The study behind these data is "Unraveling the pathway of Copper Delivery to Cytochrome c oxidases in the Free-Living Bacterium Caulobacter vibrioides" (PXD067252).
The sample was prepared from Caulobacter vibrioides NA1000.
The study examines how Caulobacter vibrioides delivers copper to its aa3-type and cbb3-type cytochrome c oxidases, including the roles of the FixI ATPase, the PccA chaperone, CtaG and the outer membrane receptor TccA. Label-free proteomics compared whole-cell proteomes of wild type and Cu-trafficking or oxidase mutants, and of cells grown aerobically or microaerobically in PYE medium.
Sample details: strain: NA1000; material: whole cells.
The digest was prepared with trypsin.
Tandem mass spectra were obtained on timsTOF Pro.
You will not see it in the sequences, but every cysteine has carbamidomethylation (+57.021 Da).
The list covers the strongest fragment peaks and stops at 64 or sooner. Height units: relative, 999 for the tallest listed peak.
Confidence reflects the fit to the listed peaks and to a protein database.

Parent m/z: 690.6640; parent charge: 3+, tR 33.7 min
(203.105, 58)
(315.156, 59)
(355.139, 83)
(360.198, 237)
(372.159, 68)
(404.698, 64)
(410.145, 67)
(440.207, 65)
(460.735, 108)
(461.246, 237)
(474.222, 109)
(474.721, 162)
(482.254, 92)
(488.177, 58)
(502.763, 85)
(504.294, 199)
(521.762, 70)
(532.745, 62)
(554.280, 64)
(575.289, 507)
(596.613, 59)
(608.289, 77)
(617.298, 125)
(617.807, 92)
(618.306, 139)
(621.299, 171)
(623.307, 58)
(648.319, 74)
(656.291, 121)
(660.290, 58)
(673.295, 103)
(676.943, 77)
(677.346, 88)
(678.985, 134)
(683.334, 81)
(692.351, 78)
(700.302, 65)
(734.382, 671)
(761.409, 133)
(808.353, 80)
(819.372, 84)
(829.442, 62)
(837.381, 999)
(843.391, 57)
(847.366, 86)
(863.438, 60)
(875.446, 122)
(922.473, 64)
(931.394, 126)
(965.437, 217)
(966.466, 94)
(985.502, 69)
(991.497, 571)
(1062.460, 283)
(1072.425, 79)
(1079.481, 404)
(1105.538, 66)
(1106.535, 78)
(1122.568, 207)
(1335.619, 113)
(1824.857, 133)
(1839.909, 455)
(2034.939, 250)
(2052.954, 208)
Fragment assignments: y3 +ANR = 360.198, y4 +T = 461.246, y5 +N = 575.289, y7 +FD = 837.381, y8 +Q = 965.437, y9 +N = 1079.481, y16 = 1839.909, b6 = 621.299, b7 +I = 734.382, b8 2+ +W = 460.735, b9 +A = 991.497, b10 +N = 1105.538, b11 2+ +Q = 617.298, y6-NH3 = 673.295, y7-H2O = 819.372, y8-H2O 2+ = 474.222, y9-NH3 = 1062.460, y11-NH3 2+ = 660.290, b11-H2O 2+ = 608.289, a2 = 203.105, PHGVI internal = 504.294, b10 isotope = 1106.535
Best match: TEPHGVIWANQFDNTANR
Reliability: 0.99
Other candidates: -
Modifications: none | Elemental formula: C90H132N28O29 | Precursor mass error: -0.6 ppm | Taxon: Caulobacter vibrioides | Precursor neutral mass: 2068.970 Da | Order taken from the database: T1-E2, P3-V6, F12-D13, A16-R18